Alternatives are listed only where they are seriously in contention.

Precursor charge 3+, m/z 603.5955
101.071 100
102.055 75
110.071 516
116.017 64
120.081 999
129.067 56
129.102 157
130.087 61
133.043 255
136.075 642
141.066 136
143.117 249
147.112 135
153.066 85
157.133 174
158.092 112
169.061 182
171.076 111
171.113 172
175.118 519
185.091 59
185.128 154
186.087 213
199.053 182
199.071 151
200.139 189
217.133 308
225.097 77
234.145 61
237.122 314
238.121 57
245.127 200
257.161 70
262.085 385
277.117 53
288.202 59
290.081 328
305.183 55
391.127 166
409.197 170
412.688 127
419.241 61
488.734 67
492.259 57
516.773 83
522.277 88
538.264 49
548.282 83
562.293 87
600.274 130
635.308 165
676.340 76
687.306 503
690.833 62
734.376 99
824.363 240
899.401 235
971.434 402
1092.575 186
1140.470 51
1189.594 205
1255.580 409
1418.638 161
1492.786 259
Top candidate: C(+57.02)ETYGGGIFHSYFDR (prob. 99%)
Theoretical neutral mass: 1807.7624 Da | Explained intensity: 54% | Backbone bonds with an ion: 8 of 14 | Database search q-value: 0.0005 | From protein: aspartyl aminopeptidase (DASC09_029420, A0AAV5QM44) | Measured neutral mass: 1807.765 Da | Residues the ladder does not order: C1-E2, G5-I8, Y12-D14
Fragment ions: 120.081 (imm(F)), 136.075 (imm(Y)), 175.118 (y1), 110.071 (imm(H)), 687.306 (y5), 1255.580 (y11), 971.434 (y7), 262.085 (a2), 290.081 (b2), 133.043 (a1), 143.117 (int(GI-CO)), 824.363 (y6), 171.113 (int(GI)), 391.127 (b3), 1418.638 (y12), 600.274 (y4), 412.688 (y6^2), 158.092 (y1-NH3), 225.097 (int(HS)), 102.055 (imm(E))

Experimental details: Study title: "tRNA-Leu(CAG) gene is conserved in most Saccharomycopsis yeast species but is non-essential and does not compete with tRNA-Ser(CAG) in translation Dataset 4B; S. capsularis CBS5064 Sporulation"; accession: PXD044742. The sample was obtained from Saccharomycopsis capsularis. Peptides were produced with trypsin as the protease. Mass spectrometer used: Q Exactive. Where isotope peaks gave a fragment's charge, it was converted to its singly charged m/z.